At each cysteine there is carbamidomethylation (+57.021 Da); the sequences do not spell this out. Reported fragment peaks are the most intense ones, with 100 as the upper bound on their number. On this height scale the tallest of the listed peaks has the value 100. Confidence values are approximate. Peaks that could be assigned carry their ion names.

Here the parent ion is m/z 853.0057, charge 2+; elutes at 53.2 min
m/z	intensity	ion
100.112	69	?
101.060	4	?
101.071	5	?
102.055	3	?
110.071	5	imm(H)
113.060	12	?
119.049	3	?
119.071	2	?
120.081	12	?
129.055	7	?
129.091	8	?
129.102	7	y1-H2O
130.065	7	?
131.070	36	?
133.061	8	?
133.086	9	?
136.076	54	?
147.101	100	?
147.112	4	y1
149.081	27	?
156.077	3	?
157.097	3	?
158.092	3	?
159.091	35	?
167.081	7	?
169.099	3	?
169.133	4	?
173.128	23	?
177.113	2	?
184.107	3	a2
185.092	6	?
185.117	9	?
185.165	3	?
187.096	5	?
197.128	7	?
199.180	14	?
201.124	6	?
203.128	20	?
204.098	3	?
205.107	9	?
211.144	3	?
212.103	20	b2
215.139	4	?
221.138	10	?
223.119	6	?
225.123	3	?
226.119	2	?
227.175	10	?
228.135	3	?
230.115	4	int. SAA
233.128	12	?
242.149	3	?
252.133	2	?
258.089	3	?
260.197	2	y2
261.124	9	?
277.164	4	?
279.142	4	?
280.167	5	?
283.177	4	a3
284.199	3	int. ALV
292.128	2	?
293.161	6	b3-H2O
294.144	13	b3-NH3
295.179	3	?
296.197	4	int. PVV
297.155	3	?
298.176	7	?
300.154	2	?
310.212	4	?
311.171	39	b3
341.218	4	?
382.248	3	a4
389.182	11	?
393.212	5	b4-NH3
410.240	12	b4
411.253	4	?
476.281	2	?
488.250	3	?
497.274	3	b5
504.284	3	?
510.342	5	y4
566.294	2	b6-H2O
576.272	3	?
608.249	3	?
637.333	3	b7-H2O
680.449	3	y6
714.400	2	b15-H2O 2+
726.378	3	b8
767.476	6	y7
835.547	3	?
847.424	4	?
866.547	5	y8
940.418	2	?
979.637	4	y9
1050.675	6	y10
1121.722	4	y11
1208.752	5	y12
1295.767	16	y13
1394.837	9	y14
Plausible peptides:
1. NPVVSSAALVSGLHLLK [secure, 99%]
Chemical formula: C77H133N21O22
Theoretical neutral mass: 1703.9934 Da
Mass error: +2.0 ppm
Explained intensity: 24%
Bond coverage: 13 of 16
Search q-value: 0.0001
Species: Arabidopsis thaliana
Order not shown by the fragments: N1-P2, G12-L13, H14-L15

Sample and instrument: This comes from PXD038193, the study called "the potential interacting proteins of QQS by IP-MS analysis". The sample originates from Arabidopsis thaliana. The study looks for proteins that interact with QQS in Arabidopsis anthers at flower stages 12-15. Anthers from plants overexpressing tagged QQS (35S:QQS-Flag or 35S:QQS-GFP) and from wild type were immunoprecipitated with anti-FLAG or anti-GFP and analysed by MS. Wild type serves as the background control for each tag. Sample conditions: material: anthers; time: flower stage 12-15; genotype: QQS overexpression (35S:QQS-GFP); extract: anti-GFP immunoprecipitation. The proteins had been digested by trypsin. Mass spectrometer LTQ, fragmentation HCD.